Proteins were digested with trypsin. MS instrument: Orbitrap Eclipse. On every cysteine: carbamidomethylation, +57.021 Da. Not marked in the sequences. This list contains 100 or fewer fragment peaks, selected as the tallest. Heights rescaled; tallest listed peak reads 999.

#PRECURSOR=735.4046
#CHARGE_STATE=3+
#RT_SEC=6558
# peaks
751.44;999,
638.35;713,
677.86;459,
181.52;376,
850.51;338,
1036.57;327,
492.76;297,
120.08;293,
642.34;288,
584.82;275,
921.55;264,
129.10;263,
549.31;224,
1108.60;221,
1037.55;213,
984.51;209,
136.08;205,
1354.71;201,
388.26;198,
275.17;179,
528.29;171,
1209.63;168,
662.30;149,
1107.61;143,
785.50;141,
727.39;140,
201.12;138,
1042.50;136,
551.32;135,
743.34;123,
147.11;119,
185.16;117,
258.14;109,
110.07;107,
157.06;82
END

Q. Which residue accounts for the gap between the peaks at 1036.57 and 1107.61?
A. Measured gap 71.04 versus residue mass 71.04: a match to alanine (A).

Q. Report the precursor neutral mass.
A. Using (m/z − 1.00728) × 3, the mass is 2203.192 Da.

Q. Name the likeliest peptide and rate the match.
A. LKDVHYLDLADAVISYLQK
How sure: near certain, 99%

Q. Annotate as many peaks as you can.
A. 110.07 (imm. H), 129.10 (y(1)-H2O), 136.08 (imm. Y), 147.11 (y(1)), 201.12 (internal IS), 258.14 (y(2)-NH3), 275.17 (y(2)), 388.26 (y(3)), 492.76 (b(8)++), 549.31 (b(9)++), 551.32 (y(4)), 584.82 (b(10)++), 638.35 (y(5)), 642.34 (b(11)++), 677.86 (b(12)++), 727.39 (b(13)++), 751.44 (y(6)), 850.51 (y(7)), 921.55 (y(8)), 984.51 (b(8)), 1036.57 (y(9)), 1037.55 (y(18)-NH3++), 1107.61 (y(10)), 1354.71 (b(12))

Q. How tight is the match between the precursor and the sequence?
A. The computed m/z is 735.4036; the error is therefore +1.4 ppm.

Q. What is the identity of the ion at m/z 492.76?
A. The peak at m/z 492.76 is b(8)++: the first 8 residues (LKDVHYLD), charge 2+.

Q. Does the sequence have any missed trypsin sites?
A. n = 1; after K2.

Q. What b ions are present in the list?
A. b8, b9, b10, b11, b12 and b13.